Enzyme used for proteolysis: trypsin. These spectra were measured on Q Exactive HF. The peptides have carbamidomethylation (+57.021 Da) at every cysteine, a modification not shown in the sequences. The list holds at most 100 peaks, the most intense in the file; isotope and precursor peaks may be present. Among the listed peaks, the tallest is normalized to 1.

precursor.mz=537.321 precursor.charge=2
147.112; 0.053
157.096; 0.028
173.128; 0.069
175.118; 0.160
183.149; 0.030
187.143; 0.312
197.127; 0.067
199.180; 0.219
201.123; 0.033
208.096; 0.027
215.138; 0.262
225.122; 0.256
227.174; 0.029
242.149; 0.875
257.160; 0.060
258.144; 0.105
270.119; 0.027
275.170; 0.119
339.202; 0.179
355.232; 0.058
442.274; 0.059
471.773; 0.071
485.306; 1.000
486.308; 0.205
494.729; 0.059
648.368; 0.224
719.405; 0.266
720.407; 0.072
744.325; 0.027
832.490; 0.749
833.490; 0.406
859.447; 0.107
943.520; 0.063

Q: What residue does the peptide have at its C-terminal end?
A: K, that is, lysine.

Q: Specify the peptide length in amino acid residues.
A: 9 residues in total.

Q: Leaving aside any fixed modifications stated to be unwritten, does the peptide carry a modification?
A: None.

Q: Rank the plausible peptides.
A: LQLAYPIQK, probability 99%

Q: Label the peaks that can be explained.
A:
147.112	y1
225.122	b2-NH3
242.149	b2
257.160	y2-H2O
258.144	y2-NH3
275.170	y2
339.202	internal PIQ
355.232	b3
485.306	y4
486.308	y4 isotope
648.368	y5
719.405	y6
720.407	y6 isotope
832.490	y7
833.490	y7 isotope
943.520	y8-NH3

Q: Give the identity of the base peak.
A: That peak, m/z 485.306, is y4: the last 4 residues (PIQK), charge 1+.

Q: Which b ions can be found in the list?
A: b2 and b3.

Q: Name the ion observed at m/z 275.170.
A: The peak at m/z 275.170 belongs to y2, i.e. the last 2 residues (QK), charge 1+.

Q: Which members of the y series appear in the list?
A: y1, y2, y4, y5, y6 and y7.